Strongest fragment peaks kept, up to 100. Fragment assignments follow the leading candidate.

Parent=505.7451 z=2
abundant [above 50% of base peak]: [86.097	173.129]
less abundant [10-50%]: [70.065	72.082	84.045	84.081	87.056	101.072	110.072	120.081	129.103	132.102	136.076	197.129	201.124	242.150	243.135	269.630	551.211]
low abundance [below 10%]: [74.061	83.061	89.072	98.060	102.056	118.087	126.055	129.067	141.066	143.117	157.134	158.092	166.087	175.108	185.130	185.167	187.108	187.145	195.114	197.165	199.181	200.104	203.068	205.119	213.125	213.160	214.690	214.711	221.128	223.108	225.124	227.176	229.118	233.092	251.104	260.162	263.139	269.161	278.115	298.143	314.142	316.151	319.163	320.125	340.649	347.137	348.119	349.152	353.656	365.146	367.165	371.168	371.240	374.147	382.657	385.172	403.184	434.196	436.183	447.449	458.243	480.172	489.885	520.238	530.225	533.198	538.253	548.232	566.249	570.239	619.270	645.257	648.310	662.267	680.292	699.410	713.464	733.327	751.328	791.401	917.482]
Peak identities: 84.05 (imm. Q-NH3) | 86.10 (imm. L/I) | 87.06 (imm. N) | 101.07 (imm. Q) | 132.10 (y1+) | 136.08 (imm. Y) | 173.13 (a2+) | 200.10 (AQ internal) | 201.12 (b2+) | 203.07 (DS internal) | 223.11 (SY-CO internal) | 229.12 (LD internal) | 233.09 (SY-H2O internal) | 242.15 (y2-H2O+) | 243.14 (y2-NH3+) | 251.10 (SY internal) | 260.16 (y2+) | 278.12 (YN internal) | 298.14 (b3-H2O+) | 316.15 (b3+) | 347.14 (SYN-H2O internal) | 349.15 (YNA internal) | 365.15 (SYN internal) | 385.17 (b4-H2O+) | 403.18 (b4+) | 436.18 (SYNA internal) | 480.17 (DSYN internal) | 538.25 (a5+) | 548.23 (b5-H2O+) | 566.25 (b5+) | 680.29 (b6+) | 751.33 (b7+)
Assignment: SLDSYNAQL - secure, 99%
Modifications: none
Theoretical neutral mass: 1009.4716 Da
Mass error: +4.0 ppm
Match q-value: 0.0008
Protein match: Centromere protein F (CENPF, P49454)
Taxon: Homo sapiens
Neutral mass: 1009.476 Da

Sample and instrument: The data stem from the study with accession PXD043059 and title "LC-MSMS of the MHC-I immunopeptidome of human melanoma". The sample under study is from Homo sapiens. No protease digestion was performed before the peptides were measured. What were the spectra measured on? orbitrap.